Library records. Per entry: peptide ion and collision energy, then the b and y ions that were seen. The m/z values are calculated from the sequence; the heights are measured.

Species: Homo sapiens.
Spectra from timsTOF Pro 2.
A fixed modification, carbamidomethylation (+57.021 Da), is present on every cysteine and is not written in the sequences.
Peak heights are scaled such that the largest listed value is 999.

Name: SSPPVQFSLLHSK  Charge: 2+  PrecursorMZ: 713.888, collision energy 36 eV
234.145;166 y2
272.124;394 b3
484.288;757 y4
596.304;711 b6
684.404;787 y6
831.472;303 y7
959.531;318 y8
1058.599;999 y9
1155.652;318 y10
1252.705;151 y11

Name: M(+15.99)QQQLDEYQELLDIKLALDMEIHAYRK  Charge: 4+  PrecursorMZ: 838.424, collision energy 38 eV
276.101;377 b2
337.690;638 y5^2
394.232;999 y6^2
404.160;330 b3
466.277;438 y3
524.274;653 y8^2
532.218;845 b4
537.314;207 y4
581.787;323 y9^2
645.302;85 b5
673.848;415 y11^2
674.373;184 y5
730.390;169 y12^2
760.329;353 b6
889.372;184 b7
908.493;161 y15^2
916.500;85 y7
965.035;446 y16^2
1021.577;377 y17^2
1038.520;423 b17^2
1047.540;300 y8
1052.435;184 b8
1086.098;699 y18^2
1150.128;469 y19^2
1218.095;269 b20^2
1231.659;384 y20^2
1275.651;292 y10
1309.536;77 b10
1346.688;277 y11
1353.694;238 y22^2
1410.236;300 y23^2
1422.621;77 b11
1459.773;92 y12
1650.732;77 b13

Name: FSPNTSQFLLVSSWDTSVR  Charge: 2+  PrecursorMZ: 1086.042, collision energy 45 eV
361.219;761 y3
446.203;297 b4
462.267;797 y4
547.251;274 b5
577.294;452 y5
634.283;143 b6
762.342;250 b7
850.405;583 y7
909.410;119 b8
937.437;999 y8
1022.494;285 b9
1036.506;428 y9
1135.578;321 b10
1149.590;309 y10
1234.647;464 b11
1262.674;369 y11
1321.679;119 b12
1409.742;357 y12
1537.801;238 y13
1624.833;285 y14

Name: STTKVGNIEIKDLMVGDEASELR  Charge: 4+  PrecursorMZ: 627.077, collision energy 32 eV
288.203;599 y2
344.685;536 b7^2
417.246;999 y3
504.278;672 y4
517.298;100 b5
522.290;218 b10^2
575.315;536 y5
586.338;690 b11^2
643.851;454 b12^2
688.362;318 b7
700.393;390 b13^2
704.357;182 y6
801.446;109 b8
819.384;218 y7
876.406;454 y8
901.472;191 b17^2
930.489;300 b9
966.491;518 y17^2
995.002;109 y18^2

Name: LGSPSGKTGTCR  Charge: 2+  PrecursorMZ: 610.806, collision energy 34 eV
335.150;187 y2
493.219;251 y4
594.266;999 y5
722.361;224 y6
779.383;299 y7
866.415;123 y8
963.468;53 y9
1050.500;59 y10
1107.521;139 y11